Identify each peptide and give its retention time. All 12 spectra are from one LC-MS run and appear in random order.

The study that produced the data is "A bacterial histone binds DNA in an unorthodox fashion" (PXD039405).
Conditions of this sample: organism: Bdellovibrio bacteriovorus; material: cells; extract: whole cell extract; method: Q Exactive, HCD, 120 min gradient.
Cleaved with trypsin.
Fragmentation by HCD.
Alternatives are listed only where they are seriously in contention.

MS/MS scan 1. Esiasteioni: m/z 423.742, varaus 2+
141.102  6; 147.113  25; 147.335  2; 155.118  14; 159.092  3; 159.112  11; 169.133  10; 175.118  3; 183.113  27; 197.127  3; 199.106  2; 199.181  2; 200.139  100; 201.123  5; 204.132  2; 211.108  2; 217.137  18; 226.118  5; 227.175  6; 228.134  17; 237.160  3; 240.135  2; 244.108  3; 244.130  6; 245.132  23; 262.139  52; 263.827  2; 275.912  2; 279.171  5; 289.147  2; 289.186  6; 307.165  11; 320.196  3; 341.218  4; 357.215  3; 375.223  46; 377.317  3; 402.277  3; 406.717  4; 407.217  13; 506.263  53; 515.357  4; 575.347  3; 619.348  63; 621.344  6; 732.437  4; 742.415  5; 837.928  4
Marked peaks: {"y1 +K": 147.113, "y2 +D": 262.139, "y3 +L": 375.223, "y4 +M": 506.263, "y5 +L": 619.348, "y6 +L": 732.437, "b2 +NL": 228.134, "b3 +L": 341.218, "y2-18": 244.130, "y3-18": 357.215, "b2-17": 211.108, "a2": 200.139, "internal-LL-28": 199.181, "internal-LM-28": 217.137, "internal-LL": 227.175, "internal-LM": 245.132}
Proposed peptide: NLLMLDK
Reliability: high
Not ruled out: n/a
RT: 90.0 min

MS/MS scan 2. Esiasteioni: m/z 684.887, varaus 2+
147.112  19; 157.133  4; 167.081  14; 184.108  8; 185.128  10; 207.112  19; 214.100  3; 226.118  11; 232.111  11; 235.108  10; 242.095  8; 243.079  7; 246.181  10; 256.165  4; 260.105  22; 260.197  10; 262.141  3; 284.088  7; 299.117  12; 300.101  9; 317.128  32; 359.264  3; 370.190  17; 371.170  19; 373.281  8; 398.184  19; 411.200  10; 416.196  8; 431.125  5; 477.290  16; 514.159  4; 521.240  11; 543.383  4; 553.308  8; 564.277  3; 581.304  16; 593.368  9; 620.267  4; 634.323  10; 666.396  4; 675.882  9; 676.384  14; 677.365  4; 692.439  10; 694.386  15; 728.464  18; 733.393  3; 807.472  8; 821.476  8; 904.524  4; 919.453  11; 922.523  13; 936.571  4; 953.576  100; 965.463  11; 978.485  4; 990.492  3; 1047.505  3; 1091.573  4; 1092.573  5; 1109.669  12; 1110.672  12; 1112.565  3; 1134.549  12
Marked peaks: {"y1 +K": 147.112, "y2 +I": 260.197, "y3 +I": 373.281, "y5 +GI": 543.383, "y7 +GQ": 728.464, "y9 +PQ": 953.576, "y9^2": 477.290, "y11 +GV": 1109.669, "b2 +QM": 260.105, "b3 +G": 317.128, "b4 +V": 416.196, "b2-18": 242.095, "b2-17": 243.079, "b3-18": 299.117, "b3-17": 300.101, "b4-18": 398.184, "b10-18": 978.485, "b11-18": 1091.573, "a2": 232.111, "prec-18^2": 675.882, "internal-PQ": 226.118, "internal-PQGQ": 411.200, "internal-PQGQGI": 581.304, "prec-18^2 isotope": 676.384, "b11-18 isotope": 1092.573, "y11 isotope": 1110.672}
Proposed peptide: QMGVPQGQGIIIK
Reliability: high
Not ruled out: n/a
Likely co-fragmented peptide: EGDM[Oxidation]TEVAYIVK [z=2] - y2 246.181, y3 359.264, y5 593.368, y7 821.476, y8 922.523
RT: 88.6 min

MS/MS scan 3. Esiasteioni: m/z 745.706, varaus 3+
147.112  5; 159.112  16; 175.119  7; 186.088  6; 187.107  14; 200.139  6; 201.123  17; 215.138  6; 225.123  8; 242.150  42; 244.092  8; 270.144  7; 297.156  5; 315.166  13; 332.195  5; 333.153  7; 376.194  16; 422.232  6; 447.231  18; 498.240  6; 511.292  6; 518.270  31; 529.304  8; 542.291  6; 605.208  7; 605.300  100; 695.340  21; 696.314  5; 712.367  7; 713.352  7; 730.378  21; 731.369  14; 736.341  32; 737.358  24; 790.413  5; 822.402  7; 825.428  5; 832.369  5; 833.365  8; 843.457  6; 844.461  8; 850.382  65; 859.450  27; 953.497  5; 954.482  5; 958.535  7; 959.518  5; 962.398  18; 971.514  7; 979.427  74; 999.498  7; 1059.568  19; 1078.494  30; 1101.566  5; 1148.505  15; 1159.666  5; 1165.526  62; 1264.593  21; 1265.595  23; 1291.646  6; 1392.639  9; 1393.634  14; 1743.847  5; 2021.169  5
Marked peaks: {"y1 +R": 175.119, "y3 +NS": 376.194, "y4 +A": 447.231, "y5 +A": 518.270, "y6 +S": 605.300, "y7 +M": 736.341, "y8 +N": 850.382, "y9 +E": 979.427, "y10 +V": 1078.494, "y11 +S": 1165.526, "y12 +V": 1264.593, "b2 +LQ": 242.150, "b7": 730.378, "b8 +I": 843.457, "b9 +Q": 971.514, "y8-18": 832.369, "y8-17": 833.365, "y9-17": 962.398, "y11-17": 1148.505, "b2-17": 225.123, "b5-18": 511.292, "b7-18": 712.367, "b7-17": 713.352, "b9-18": 953.497, "b9-17": 954.482, "internal-VS-28": 159.112, "internal-VS": 187.107, "internal-TV": 201.123, "internal-EN": 244.092, "internal-SNI-18": 297.156, "internal-SNI": 315.166, "y12 isotope": 1265.595}
Proposed peptide: LQSTVSNIQVSVENMSAANSR
Reliability: high
Not ruled out: n/a
Likely co-fragmented peptide: QGFVTVGLEVENAK [z=2] - y1 147.112, b2 186.088, y3 332.195, b3 333.153, y8 859.450, y10 1059.568
RT: 104.7 min

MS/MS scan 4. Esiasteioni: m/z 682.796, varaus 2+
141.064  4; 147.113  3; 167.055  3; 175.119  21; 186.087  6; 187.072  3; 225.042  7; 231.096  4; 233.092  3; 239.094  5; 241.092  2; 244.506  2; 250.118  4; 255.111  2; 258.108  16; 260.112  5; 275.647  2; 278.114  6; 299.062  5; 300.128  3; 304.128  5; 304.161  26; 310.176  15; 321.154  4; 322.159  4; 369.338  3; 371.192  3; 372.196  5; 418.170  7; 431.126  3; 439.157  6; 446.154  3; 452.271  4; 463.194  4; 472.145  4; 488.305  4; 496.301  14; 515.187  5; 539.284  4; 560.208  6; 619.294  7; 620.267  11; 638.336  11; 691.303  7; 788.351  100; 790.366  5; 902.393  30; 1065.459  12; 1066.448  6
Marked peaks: {"y1 +R": 175.119, "y2 +E": 304.161, "y5 +SND": 620.267, "y6 +A": 691.303, "y7 +P": 788.351, "y8 +N": 902.393, "y9 +Y": 1065.459, "b3 +GGA": 186.087, "b4 +N": 300.128, "b5 +Y": 463.194, "b6-17": 560.208, "internal-NY-28": 250.118, "internal-NY": 278.114, "internal-SNDE": 446.154}
Proposed peptide: GGANYNPASNDER
Reliability: high
Not ruled out: n/a
RT: 43.0 min

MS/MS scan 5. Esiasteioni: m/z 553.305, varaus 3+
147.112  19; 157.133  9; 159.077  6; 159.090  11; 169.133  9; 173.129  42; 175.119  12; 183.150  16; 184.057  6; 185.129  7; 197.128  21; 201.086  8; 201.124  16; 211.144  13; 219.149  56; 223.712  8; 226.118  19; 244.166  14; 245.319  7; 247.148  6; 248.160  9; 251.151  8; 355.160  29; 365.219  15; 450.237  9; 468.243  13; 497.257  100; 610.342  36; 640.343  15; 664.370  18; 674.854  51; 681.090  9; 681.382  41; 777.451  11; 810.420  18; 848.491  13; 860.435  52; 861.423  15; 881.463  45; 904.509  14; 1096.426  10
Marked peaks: {"y1 +R": 175.119, "y4 +GQH": 497.257, "y5 +I": 610.342, "y6 +A": 681.382, "y7 +E": 810.420, "y8 +A": 881.463, "y12^2": 674.854, "y12^3": 450.237, "b2 +VP": 197.128, "b6": 664.370, "b7 +I": 777.451, "b8 +A": 848.491, "a2": 169.133, "internal-IA-28": 157.133, "internal-PL-28": 183.150, "internal-IA": 185.129, "internal-AE": 201.086, "internal-PL": 211.144, "internal-PQ": 226.118, "internal-PQE": 355.160}
Proposed peptide: VPLPQEIAEAIGQHR
Reliability: high
Not ruled out: n/a
RT: 116.9 min

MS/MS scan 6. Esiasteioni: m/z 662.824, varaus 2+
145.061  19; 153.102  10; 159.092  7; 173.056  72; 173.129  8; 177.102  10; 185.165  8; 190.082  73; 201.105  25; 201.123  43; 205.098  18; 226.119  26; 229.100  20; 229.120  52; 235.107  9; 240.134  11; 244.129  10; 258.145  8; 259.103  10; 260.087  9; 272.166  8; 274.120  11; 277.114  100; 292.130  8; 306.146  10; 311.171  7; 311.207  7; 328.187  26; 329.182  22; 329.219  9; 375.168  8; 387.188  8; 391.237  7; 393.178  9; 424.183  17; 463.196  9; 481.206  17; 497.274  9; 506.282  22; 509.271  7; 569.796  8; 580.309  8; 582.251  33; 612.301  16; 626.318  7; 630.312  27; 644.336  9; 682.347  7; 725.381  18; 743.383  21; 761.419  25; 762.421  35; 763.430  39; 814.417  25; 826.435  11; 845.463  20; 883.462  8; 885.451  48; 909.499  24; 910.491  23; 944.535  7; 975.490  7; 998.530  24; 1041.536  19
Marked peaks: {"y2 +GN": 190.082, "y3 +S": 277.114, "y4 +F": 424.183, "y5 +G": 481.206, "y6 +T": 582.251, "b3 +VGS": 244.129, "b7": 630.312, "y2-17": 173.056, "y3-18": 259.103, "y3-17": 260.087, "y5-18": 463.196, "b3-18": 226.119, "b6-18": 497.274, "b7-18": 612.301, "b8-18": 725.381, "b9-18": 826.435, "internal-GSL-18": 240.134, "internal-GSL": 258.145, "internal-GFS-18": 274.120, "internal-GFS": 292.130, "internal-TGF": 306.146, "internal-GSLA": 329.182, "internal-LASD": 387.188, "internal-TGFS": 393.178}
Proposed peptide: VGSLASDITGFSGN
Reliability: high
Not ruled out: n/a
RT: 125.9 min

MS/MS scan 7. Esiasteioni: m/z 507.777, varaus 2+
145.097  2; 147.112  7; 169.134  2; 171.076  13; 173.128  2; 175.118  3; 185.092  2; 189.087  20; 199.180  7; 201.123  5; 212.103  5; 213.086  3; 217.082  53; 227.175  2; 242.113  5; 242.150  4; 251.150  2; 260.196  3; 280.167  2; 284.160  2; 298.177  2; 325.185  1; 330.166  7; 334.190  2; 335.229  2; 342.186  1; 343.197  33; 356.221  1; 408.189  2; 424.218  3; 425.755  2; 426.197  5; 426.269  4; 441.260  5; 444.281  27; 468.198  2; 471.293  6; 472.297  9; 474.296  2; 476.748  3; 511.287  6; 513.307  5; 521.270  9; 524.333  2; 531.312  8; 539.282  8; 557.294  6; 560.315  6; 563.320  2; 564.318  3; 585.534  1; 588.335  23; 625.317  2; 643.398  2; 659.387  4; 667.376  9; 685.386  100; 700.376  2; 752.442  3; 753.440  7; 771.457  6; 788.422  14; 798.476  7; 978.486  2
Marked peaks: {"y1 +K": 147.112, "y2 +L": 260.196, "y4 +PS": 444.281, "y5 +S": 531.312, "y6 +G": 588.335, "y7 +P": 685.386, "y7^2": 343.197, "y8 +L": 798.476, "b2 +TD": 217.082, "b3 +L": 330.166, "y4-18": 426.269, "y5-18": 513.307, "y7-18": 667.376, "y7-18^2": 334.190, "a2": 189.087, "internal-SL-28": 173.128, "internal-SP": 185.092, "internal-SL": 201.123, "internal-PGS": 242.113, "internal-PSL-18": 280.167, "internal-PSL": 298.177, "internal-PGSPS": 426.197, "internal-PGSPSL": 539.282}
Proposed peptide: TDLPGSPSLK
Reliability: high
Not ruled out: n/a
RT: 69.0 min

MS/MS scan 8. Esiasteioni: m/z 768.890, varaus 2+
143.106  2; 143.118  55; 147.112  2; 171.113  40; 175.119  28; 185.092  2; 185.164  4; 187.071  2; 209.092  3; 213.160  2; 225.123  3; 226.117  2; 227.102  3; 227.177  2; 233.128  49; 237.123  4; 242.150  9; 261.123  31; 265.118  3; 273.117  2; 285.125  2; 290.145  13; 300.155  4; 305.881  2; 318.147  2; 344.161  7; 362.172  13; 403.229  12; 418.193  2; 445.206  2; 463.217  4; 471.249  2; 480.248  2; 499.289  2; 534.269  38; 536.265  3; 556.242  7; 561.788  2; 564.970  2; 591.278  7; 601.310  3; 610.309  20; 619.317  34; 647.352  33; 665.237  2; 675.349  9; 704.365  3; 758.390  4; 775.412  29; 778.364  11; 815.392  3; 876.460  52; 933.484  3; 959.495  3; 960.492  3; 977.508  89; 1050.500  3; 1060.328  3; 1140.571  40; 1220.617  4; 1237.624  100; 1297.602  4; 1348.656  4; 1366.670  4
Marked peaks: {"y1 +R": 175.119, "y2 +D": 290.145, "y3 +I": 403.229, "y4 +M": 534.269, "y5 +I": 647.352, "y6 +Q": 775.412, "y7 +T": 876.460, "y8 +T": 977.508, "y9 +Y": 1140.571, "y10 +P": 1237.624, "y10^2": 619.317, "y11 +E": 1366.670, "b2 +GL": 171.113, "b3 +E": 300.155, "y2-17": 273.117, "y6-17": 758.390, "y8-18": 959.495, "y8-18^2": 480.248, "y9-18^2": 561.788, "y10-18^2": 610.309, "y11-18": 1348.656, "a2": 143.118, "internal-EP-18": 209.092, "internal-EP": 227.102, "internal-PY-28": 233.128, "internal-YT-28": 237.123, "internal-QI": 242.150, "internal-PY": 261.123, "internal-YT": 265.118, "internal-PYT-18": 344.161, "internal-PYT": 362.172, "internal-PYTT": 463.217, "internal-PYTTQ": 591.278, "internal-PYTTQI": 704.365, "y8-18 isotope": 960.492}
Proposed peptide: GLEPYTTQIMIDR
Reliability: high
Not ruled out: n/a
RT: 108.3 min

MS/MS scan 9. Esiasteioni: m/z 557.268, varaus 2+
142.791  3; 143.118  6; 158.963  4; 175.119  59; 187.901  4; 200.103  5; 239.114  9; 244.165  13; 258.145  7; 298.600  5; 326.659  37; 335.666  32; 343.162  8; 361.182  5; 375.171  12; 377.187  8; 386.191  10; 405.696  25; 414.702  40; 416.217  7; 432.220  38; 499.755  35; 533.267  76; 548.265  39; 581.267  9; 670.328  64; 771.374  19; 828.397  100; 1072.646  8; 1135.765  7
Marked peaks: {"y1 +R": 175.119, "y3 +AD": 361.182, "y4 +A": 432.220, "y5 +T": 533.267, "y6 +H": 670.328, "y6^2": 335.666, "y7 +T": 771.374, "y7^2": 386.191, "y8 +G": 828.397, "y8^2": 414.702, "y10^2 +GI": 499.755, "b4": 343.162, "b6 +TH": 581.267, "y6-18^2": 326.659, "y8-18^2": 405.696, "a3": 258.145, "prec-18^2": 548.265, "internal-TH": 239.114}
Proposed peptide: DGIGTHTAADR
Reliability: high
Not ruled out: n/a
RT: 35.5 min

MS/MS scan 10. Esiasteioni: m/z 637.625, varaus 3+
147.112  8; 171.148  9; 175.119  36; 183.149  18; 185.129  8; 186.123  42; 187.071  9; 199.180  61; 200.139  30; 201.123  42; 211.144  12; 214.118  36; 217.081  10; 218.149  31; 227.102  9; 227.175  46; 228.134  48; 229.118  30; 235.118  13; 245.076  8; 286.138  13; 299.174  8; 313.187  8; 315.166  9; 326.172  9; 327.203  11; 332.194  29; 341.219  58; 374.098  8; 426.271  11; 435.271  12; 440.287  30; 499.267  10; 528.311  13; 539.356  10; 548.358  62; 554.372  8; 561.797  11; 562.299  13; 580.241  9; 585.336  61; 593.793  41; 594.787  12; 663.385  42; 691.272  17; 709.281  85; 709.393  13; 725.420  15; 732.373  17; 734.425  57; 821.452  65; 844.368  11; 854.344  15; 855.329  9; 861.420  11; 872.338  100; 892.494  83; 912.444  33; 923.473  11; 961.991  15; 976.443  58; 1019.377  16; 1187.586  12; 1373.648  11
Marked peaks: {"y1 +R": 175.119, "y3 +FL": 435.271, "y4 +L": 548.358, "y5 +D": 663.385, "y5^2": 332.194, "y6 +A": 734.425, "y7 +S": 821.452, "y8 +A": 892.494, "b2 +HP": 235.118, "b5 +ETD": 580.241, "b6 +E": 709.281, "b7 +Y": 872.338, "b8 +M[Oxidation]": 1019.377, "b6-18": 691.272, "b7-18": 854.344}
Proposed peptide: HPETDEYM[Oxidation]ASADLFLR
Reliability: high
Not ruled out: n/a
RT: 104.9 min

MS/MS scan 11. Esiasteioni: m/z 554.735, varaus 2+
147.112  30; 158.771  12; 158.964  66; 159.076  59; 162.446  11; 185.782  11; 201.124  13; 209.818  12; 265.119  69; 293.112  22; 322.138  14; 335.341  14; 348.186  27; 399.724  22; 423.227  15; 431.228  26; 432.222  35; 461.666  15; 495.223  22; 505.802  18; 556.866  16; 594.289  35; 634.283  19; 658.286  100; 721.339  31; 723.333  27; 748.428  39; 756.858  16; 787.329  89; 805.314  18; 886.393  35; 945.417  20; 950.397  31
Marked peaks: {"y1 +K": 147.112, "y3 +NS": 348.186, "y4 +M[Oxidation]": 495.223, "y5 +Y": 658.286, "y6 +E": 787.329, "y7 +Y": 950.397, "b2 +SA": 159.076, "b3 +Y": 322.138, "y4-64": 431.228, "y5-64": 594.289, "y6-64": 723.333, "y7-64": 886.393}
Proposed peptide: SAYEYM[Oxidation]NSK
Reliability: high
Not ruled out: n/a
RT: 40.6 min

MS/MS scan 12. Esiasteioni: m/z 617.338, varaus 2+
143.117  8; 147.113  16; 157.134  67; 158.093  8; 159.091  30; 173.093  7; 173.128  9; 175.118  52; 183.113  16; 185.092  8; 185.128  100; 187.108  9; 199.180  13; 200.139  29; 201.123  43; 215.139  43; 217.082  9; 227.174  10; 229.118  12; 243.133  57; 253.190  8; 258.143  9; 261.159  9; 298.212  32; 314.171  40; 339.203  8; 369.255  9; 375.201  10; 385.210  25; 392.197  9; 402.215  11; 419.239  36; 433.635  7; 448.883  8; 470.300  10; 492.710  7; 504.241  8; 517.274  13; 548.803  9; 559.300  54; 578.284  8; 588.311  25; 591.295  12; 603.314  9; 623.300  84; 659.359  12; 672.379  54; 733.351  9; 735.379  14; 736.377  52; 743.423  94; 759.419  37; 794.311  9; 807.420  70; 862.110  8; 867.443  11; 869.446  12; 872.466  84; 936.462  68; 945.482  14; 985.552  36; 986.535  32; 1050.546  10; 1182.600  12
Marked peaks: {"y1 +R": 175.118, "y3 +PF": 419.239, "y5 +GM[Oxidation]": 623.300, "y6 +L": 736.377, "y7 +A": 807.420, "y8 +E": 936.462, "b2 +AL": 185.128, "b3 +L": 298.212, "y1-17": 158.093, "y3-17": 402.215, "y5-64": 559.300, "y6-64": 672.379, "y7-64": 743.423, "y8-64": 872.466, "y9-64": 985.552, "a2": 157.134, "internal-LEA": 314.171}
Proposed peptide: ALLEALGM[Oxidation]PFR
Reliability: high
Not ruled out: n/a
RT: 122.7 min